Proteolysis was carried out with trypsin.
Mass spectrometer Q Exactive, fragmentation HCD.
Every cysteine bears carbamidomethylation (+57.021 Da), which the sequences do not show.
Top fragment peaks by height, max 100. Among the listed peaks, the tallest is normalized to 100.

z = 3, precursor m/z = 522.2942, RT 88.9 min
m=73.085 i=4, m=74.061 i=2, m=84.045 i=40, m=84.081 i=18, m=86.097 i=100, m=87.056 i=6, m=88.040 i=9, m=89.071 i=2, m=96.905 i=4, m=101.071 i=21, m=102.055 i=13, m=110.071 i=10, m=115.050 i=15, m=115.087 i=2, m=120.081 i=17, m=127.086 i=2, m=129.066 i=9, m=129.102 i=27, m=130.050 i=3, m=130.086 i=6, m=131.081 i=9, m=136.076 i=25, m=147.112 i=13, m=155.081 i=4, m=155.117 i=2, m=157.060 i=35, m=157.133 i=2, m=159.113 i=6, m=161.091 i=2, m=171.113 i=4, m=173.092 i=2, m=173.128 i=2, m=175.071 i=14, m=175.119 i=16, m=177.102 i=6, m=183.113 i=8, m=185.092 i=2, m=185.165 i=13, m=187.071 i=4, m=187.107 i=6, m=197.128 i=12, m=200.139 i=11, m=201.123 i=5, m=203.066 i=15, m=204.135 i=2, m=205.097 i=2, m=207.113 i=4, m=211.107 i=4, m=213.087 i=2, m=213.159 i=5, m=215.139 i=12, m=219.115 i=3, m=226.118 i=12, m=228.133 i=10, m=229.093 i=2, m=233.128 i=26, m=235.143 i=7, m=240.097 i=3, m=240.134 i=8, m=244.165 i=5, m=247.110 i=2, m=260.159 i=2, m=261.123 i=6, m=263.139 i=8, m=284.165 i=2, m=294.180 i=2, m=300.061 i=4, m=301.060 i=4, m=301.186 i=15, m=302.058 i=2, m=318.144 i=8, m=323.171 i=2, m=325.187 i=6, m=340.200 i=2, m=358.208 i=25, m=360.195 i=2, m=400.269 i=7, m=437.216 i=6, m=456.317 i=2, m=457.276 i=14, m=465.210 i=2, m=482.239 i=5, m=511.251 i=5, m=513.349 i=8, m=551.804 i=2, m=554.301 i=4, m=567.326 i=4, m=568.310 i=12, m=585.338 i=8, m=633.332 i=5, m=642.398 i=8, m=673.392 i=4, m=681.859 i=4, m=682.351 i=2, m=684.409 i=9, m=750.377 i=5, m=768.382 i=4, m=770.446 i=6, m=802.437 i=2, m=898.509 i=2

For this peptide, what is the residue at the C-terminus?
K, lysine.

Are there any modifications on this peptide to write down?
No modification to report.

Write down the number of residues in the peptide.
Number of residues: 15.

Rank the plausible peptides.
EKPQVGEIVQVGPGK
Conf.: 99%
Close rivals: none

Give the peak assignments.
74.061: y1^2
84.045: imm. E-18
84.081: imm. K-17
86.097: imm. L/I
101.071: imm. Q
102.055: a1
129.102: y1-18
130.086: y1-17
147.112: y1
187.107: y2-17
204.135: y2
233.128: b4-18^2
240.134: b2-18
284.165: y3-17
301.186: y3
325.187: internal PQV
340.200: y4-18
358.208: y4
457.276: y5
511.251: internal PQVGE
568.310: y6-17
585.338: y6
684.409: y7
750.377: b7-18
768.382: b7

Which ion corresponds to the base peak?
m/z 86.097 is labelled imm. L/I, which refers to the immonium ion of leucine or isoleucine.

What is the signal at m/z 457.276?
Peak at m/z 457.276, assigned y5: the last 5 residues (VGPGK), charge 1+.

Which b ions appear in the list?
b7.